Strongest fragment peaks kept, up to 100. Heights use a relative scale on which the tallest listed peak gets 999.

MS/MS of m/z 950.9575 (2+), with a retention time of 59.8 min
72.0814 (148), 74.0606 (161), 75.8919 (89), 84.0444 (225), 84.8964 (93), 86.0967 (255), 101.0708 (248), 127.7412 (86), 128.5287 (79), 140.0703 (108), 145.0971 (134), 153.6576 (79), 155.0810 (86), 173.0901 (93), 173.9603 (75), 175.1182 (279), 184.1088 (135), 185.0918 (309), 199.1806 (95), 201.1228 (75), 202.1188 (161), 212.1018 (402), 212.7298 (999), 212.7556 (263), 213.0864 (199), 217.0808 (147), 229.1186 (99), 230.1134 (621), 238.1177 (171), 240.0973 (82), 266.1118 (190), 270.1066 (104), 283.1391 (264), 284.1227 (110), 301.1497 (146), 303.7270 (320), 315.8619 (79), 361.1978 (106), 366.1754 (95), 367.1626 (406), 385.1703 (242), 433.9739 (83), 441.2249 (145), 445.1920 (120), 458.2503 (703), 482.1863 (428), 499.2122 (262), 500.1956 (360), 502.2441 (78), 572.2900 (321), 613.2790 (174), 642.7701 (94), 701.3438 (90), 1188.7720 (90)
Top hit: QTATDLDLVDQENPWR
Confidence: very likely
Could also be: n/a
PTMs: none
Molecular formula: C81H125N23O30
Share of listed intensity explained: 57%
Backbone bonds with an ion: 6 of 15
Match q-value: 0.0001
Protein's organism: Fructobacillus tropaeoli
Order not shown by the fragments: Q1-T2, T4-E12
Ions assigned:
y1: 175.12
y2: 361.20
y3: 458.25
y4: 572.29
b2: 230.11
b3: 301.15
y3-NH3: 441.22
b2-H2O: 212.10
b2-NH3: 213.09
b3-H2O: 283.14
b3-NH3: 284.12
b4-NH3: 385.17
b5-H2O: 499.21
b5-NH3: 500.20
b6-NH3: 613.28
a1: 101.07
a2: 202.12
TA-CO internal: 145.10
TA-H2O internal: 155.08
TA internal: 173.09
DL-CO internal: 201.12
TD internal: 217.08
DL internal: 229.12
TDLD internal: 445.19
imm V: 72.08
imm T: 74.06
imm E-H2O: 84.04
imm L/I: 86.10

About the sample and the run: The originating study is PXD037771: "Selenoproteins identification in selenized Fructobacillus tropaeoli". Biological source: Fructobacillus tropaeoli. Cell-free extract separated by SEC (Superdex 200) with ICP-MS detection of Se; main peak collected, reduced (DTT), alkylated (iodoacetamide), trypsin digested on filter; nanoLC C18 90 min gradient, Q Exactive HF MS/MS. Sample conditions: strain: CRL 2034; material: cell-free extract; medium: MRSf; time: 24 h growth; extract: size-exclusion chromatography selenium peak fraction, trypsin digest. For digestion, trypsin was used. Instrument: Q Exactive HF; fragmentation: HCD.